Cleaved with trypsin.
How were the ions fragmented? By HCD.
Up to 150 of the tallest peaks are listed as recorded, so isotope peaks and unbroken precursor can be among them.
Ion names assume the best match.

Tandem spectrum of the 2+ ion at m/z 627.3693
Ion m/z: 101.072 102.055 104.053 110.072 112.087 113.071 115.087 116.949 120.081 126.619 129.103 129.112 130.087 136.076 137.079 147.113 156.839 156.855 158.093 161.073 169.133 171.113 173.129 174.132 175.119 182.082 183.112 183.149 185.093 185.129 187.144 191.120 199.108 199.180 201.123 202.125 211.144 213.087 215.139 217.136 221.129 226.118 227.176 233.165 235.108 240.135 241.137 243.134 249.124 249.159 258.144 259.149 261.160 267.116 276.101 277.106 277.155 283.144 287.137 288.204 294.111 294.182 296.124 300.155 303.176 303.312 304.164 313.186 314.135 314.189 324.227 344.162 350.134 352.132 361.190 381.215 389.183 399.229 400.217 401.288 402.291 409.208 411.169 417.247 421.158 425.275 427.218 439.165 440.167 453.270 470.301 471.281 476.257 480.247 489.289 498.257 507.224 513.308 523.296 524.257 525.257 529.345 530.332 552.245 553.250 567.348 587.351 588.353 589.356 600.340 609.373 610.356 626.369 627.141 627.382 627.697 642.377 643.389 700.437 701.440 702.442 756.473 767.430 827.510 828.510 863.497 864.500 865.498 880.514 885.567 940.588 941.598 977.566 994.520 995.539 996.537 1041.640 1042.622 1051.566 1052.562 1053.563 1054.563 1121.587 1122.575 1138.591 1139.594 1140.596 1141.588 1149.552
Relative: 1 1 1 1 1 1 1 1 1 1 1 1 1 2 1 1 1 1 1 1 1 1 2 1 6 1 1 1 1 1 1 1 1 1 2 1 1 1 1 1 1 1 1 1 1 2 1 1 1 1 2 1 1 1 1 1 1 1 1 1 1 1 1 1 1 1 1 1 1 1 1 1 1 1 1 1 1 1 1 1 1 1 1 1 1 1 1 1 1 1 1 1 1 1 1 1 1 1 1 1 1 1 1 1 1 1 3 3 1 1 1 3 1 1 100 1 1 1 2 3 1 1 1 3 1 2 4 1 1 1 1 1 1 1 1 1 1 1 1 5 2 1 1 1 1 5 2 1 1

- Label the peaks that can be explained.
  y1 at 175.119; y2 at 303.176; y4 at 529.345; y5 at 643.389; y6 at 756.473; y7 at 827.510; y8 at 940.588; y9 at 1041.640; b2 at 213.087; b3 at 314.135; b4 at 427.218; b5 at 498.257; y1-NH3 at 158.093; b3-H2O at 296.124; b4-H2O at 409.208; b5-H2O at 480.247; a2 at 185.093; internal-PTLAIN at 610.356; immonium Q at 101.072; immonium R-NH3 at 112.087; immonium R at 129.112; y7 isotope at 828.510; y8 isotope at 941.598

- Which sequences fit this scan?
  DPTLAINLLQR (90%)

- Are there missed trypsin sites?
  Missed cleavages: none.

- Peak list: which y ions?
  y1, y2, y4, y5, y6, y7, y8 and y9.

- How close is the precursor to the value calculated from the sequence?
  The m/z should be 627.3642 in theory, so the error is +8.1 ppm.